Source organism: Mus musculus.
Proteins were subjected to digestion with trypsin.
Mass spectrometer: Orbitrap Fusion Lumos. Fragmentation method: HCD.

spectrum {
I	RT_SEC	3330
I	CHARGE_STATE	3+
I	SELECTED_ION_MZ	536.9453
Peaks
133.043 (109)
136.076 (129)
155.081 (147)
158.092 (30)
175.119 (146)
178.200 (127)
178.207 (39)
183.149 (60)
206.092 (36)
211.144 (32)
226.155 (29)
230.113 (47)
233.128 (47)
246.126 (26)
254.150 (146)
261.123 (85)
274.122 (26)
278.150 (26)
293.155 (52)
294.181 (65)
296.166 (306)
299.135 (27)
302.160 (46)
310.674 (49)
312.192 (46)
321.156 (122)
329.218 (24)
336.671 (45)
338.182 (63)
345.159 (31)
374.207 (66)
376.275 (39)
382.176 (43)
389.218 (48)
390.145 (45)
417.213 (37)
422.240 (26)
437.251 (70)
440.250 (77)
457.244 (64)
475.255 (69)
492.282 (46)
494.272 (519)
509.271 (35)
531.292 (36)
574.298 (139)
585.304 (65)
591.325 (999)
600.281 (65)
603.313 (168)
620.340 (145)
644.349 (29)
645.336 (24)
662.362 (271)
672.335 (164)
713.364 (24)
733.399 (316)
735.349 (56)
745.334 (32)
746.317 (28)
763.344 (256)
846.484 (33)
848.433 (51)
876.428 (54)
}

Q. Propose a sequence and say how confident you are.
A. {"YPITQC(cam)LAAPGVYR": 0.95}

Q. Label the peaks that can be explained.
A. [(133.043, "immonium C(cam)"), (136.076, "immonium Y"), (155.081, "internal PG"), (158.092, "y1-NH3"), (175.119, "y1"), (183.149, "internal PI-CO"), (211.144, "internal PI"), (230.113, "internal TQ"), (233.128, "a2"), (246.126, "internal C(cam)L-CO"), (254.150, "internal PGV"), (261.123, "b2"), (274.122, "internal C(cam)L"), (294.181, "internal PIT-H2O"), (296.166, "y5 2+"), (312.192, "internal PIT"), (321.156, "y2-NH3"), (338.182, "y2"), (345.159, "internal C(cam)LA"), (374.207, "b3"), (390.145, "internal TQC(cam)"), (417.213, "internal PGVY"), (437.251, "y3"), (440.250, "internal PITQ"), (457.244, "b4-H2O"), (475.255, "b4"), (494.272, "y4"), (574.298, "y5-NH3"), (585.304, "b5-H2O"), (591.325, "y5"), (600.281, "internal PITQC(cam)"), (603.313, "b5"), (645.336, "y6-NH3"), (662.362, "y6"), (713.364, "internal PITQC(cam)L"), (733.399, "y7"), (735.349, "a6"), (745.334, "b6-H2O"), (746.317, "b6-NH3"), (763.344, "b6"), (846.484, "y8"), (848.433, "a7"), (876.428, "b7")]

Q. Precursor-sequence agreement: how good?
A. Using the theoretical m/z of 536.9449, one obtains an error of +0.7 ppm.

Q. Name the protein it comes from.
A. Acyl-coenzyme A synthetase ACSM1, mitochondrial (Acsm1, Q91VA0), residues 305 to 318.

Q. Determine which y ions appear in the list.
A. y1, y2, y3, y4, y5, y6, y7 and y8.

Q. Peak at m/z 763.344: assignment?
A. The peak at m/z 763.344 comes from b6, that is, the first 6 residues (YPITQC), charge 1+.